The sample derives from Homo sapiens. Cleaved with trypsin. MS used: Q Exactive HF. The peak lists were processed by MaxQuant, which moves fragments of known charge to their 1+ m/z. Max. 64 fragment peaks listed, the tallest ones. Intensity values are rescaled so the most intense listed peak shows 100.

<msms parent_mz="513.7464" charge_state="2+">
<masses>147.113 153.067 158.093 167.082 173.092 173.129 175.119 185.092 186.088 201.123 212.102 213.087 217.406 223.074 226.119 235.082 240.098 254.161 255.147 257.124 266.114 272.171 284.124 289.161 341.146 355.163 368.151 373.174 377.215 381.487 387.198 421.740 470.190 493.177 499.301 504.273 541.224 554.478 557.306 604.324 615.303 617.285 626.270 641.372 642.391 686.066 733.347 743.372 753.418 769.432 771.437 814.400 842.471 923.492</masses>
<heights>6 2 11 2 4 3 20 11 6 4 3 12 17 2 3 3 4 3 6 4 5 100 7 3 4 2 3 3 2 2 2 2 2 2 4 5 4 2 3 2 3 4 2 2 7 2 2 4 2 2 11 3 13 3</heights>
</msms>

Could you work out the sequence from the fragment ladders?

A precursor at m/z 513.7464 with charge 2+ means a neutral mass of 1025.478 Da.

y ions: C-terminus first, starting mass water plus a proton (19.018):
y1 175.119: +156.101 = R
y2 272.171: +97.052 = P
y3 387.198: +115.027 = D
y5 557.306: +170.108 = possibly A + V, or G + L/I (order not shown)
y? 743.372: +186.066 = possibly W, or A + D, or E + G (order not shown)
y? 814.400: +71.028 = A
From the last y ion to the intact peptide (MH+): 212.09 = possibly D + P (order not shown)

b ladder (N-terminus first), start = proton (1.007):
b2 213.087: +212.080 = possibly D + P (order not shown)
b3 284.124: +71.037 = A
b4 341.146: +57.022 = G
b5 470.190: +129.044 = E
b6 541.224: +71.034 = A

From b 541.224, y 387.198 and the neutral mass: 99.07 = V

Together the steps give <212.080>AGEAVDPR, with each open stretch written as its mass.

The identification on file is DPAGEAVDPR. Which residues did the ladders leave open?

212.080 Da is DP, whose residues add up to 212.080.
Peptide mass: 1025.478 Da (calculated).

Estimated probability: 99%
Fragment matches: y1-NH3 = 158.093 | y1 = 175.119 | a2 = 185.092 | b2 = 213.087 | internal-PAG = 226.119 | y2-H2O = 254.161 | y2-NH3 = 255.147 | b3-H2O = 266.114 | y2 = 272.171 | b3 = 284.124 | b4 = 341.146 | internal-PAGE = 355.163 | y3 = 387.198 | b5 = 470.190 | b6 = 541.224 | y5 = 557.306 | y7 = 743.372 | y8 = 814.400